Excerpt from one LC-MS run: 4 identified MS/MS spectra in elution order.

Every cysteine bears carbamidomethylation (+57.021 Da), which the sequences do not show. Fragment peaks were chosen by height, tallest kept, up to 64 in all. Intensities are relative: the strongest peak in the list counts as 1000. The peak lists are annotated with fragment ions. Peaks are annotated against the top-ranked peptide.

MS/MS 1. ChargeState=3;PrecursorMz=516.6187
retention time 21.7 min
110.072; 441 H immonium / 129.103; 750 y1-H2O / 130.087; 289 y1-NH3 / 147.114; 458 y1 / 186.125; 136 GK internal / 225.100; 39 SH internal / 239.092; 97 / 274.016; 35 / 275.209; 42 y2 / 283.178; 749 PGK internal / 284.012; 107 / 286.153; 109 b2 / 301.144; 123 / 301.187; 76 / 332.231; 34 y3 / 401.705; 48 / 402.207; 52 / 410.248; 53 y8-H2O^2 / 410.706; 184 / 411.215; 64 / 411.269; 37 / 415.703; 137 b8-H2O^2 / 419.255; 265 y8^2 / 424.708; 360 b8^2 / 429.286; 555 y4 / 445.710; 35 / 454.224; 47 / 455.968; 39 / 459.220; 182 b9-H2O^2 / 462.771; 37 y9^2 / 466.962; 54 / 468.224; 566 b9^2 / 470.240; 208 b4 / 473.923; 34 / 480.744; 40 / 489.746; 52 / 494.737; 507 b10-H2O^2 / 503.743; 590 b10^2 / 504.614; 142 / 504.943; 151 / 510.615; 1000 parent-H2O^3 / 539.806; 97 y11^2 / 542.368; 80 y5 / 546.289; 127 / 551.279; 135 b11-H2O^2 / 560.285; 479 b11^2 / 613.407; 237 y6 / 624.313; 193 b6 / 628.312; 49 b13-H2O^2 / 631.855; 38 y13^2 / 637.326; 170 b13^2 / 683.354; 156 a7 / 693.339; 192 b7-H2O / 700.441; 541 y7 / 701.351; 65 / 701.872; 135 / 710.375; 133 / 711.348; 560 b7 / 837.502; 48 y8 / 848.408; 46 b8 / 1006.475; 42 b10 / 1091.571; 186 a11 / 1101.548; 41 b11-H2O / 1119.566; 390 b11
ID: REPSPGSHSALPGKK (confidence 0.99)
Mass error: +8.2 ppm
Precursor neutral mass: 1546.834 Da

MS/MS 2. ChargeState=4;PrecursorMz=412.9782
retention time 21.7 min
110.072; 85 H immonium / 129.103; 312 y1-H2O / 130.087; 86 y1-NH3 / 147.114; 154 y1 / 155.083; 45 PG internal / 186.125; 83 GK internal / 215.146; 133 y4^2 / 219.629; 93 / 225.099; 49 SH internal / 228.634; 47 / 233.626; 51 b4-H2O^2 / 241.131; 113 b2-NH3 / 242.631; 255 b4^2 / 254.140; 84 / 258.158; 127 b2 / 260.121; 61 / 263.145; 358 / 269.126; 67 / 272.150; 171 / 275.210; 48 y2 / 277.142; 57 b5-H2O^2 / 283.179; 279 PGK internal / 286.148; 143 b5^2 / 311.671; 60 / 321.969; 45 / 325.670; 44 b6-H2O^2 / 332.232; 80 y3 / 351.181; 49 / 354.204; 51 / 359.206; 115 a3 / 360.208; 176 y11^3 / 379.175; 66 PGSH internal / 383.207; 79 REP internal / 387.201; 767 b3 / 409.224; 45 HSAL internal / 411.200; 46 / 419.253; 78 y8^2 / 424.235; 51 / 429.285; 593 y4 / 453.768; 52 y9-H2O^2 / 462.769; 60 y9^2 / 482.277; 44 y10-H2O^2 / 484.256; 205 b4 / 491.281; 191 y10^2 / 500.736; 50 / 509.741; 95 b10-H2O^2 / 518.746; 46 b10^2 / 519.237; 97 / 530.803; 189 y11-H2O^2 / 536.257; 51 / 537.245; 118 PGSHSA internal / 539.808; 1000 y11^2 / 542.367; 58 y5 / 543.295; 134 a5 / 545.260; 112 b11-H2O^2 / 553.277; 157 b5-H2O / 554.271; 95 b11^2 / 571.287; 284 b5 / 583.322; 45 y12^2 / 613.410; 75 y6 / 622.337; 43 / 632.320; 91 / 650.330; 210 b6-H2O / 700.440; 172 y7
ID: TREPSPGSHSALPGKK (confidence 0.99)
Mass error: +8.7 ppm
Precursor neutral mass: 1647.884 Da

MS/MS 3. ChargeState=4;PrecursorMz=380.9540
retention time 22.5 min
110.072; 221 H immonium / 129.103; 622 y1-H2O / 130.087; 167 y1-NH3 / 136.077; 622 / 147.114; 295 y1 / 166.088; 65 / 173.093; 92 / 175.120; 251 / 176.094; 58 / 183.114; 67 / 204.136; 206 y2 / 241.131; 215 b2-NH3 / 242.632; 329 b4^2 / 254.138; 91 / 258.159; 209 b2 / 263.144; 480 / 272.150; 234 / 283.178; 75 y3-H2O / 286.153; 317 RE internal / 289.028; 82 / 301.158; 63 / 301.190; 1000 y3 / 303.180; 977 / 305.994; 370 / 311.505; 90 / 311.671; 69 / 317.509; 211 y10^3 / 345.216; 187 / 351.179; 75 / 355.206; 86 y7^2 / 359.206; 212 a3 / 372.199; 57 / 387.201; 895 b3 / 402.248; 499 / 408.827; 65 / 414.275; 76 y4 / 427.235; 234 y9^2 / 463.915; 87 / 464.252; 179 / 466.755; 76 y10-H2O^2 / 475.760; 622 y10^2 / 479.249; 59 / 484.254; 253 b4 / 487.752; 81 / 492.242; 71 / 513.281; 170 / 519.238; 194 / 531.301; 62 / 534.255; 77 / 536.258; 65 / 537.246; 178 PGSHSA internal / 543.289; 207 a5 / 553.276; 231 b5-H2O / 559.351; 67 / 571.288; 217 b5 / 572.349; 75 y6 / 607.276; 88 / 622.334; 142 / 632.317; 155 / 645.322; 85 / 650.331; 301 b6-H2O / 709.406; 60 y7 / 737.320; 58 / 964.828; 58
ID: TREPSPGSHSALPGK (confidence 0.99)
Mass error: +8.3 ppm
Precursor neutral mass: 1519.787 Da

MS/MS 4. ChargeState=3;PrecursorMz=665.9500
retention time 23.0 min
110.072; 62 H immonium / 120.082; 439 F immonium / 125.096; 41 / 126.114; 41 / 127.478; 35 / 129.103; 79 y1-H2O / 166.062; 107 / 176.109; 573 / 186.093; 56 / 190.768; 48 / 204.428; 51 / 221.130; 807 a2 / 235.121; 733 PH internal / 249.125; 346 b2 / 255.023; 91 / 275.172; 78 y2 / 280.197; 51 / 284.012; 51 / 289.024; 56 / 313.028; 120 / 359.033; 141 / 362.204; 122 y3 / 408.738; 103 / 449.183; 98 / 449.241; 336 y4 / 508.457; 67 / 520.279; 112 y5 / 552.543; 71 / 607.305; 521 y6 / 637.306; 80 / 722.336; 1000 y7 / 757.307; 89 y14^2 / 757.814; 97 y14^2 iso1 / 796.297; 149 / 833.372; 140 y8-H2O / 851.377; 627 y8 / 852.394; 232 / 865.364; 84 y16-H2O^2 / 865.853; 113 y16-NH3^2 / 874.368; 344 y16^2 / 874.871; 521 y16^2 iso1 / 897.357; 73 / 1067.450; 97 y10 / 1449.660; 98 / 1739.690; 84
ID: FTPHPDSM[Oxidation]DTEDSASSQK (confidence 0.99)
Mass error: +5.9 ppm
Precursor neutral mass: 1994.828 Da

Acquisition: Sampled organism(s): Homo sapiens. MS2 fragmentation method: HCD.